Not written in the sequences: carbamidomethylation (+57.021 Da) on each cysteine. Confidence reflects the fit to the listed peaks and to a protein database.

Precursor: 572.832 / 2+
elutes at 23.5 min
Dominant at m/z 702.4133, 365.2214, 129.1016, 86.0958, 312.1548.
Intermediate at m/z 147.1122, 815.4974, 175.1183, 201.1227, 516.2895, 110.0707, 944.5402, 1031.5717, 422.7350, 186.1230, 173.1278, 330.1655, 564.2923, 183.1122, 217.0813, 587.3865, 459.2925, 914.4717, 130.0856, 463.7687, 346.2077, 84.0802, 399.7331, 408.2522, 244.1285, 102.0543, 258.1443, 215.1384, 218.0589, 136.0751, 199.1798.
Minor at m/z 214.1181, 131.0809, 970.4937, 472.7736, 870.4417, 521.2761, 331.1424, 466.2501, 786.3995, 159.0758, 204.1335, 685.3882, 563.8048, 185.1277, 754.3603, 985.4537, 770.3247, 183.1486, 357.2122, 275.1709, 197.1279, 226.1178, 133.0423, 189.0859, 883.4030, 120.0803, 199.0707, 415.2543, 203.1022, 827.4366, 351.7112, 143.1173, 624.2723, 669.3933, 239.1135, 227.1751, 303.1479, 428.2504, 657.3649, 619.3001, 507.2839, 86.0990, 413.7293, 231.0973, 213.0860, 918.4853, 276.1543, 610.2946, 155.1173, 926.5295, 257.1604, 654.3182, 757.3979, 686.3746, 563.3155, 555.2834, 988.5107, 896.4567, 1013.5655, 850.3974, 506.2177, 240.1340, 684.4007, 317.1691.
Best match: LSEIDKIAQK
Confidence in the match: confident, 99%
PTMs: none | Chemical formula: C50H89N13O17 | Theoretical neutral mass: 1143.6499 Da | Bond coverage: 9 of 9 | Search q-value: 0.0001 | Neutral mass: 1143.649 Da | Residues whose order the peaks leave open: none
Peak assignments:
147.1122  y(1) +K
275.1709  y(2) +Q
346.2077  y(3) +A
459.2925  y(4) +I
587.3865  y(5) +K
702.4133  y(6) +D
351.7112  y(6)++
815.4974  y(7) +I
408.2522  y(7)++
944.5402  y(8) +E
472.7736  y(8)++
1031.5717  y(9) +S
516.2895  y(9)++
201.1227  b(2) +LS
330.1655  b(3) +E
686.3746  b(6) +IDK
129.1016  y(1)-H2O
130.0856  y(1)-NH3
257.1604  y(2)-H2O
258.1443  y(2)-NH3
684.4007  y(6)-H2O
685.3882  y(6)-NH3
926.5295  y(8)-H2O
463.7687  y(8)-H2O++
1013.5655  y(9)-H2O
507.2839  y(9)-H2O++
183.1122  b(2)-H2O
312.1548  b(3)-H2O
173.1278  a(2)
185.1277  int(IA)
189.0859  int(SE-CO)
199.0707  int(SE-H2O)
217.0813  int(SE)
244.1285  int(DK)
357.2122  int(IDK)
428.2504  int(DKIA)
84.0802  imm. K-NH3
86.0958  imm. L/I
102.0543  imm. E

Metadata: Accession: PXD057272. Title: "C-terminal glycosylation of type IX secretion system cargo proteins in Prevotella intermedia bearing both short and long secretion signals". The sample originates from Prevotella intermedia ATCC 25611 = DSM 20706. Sample details: strain: ATCC 25611; medium: brain-heart infusion and tryptic soy broth with hemin, vitamin K and cysteine; time: 24 h growth. Proteins were cut into peptides with trypsin. The instrument in this experiment was Orbitrap Fusion Lumos.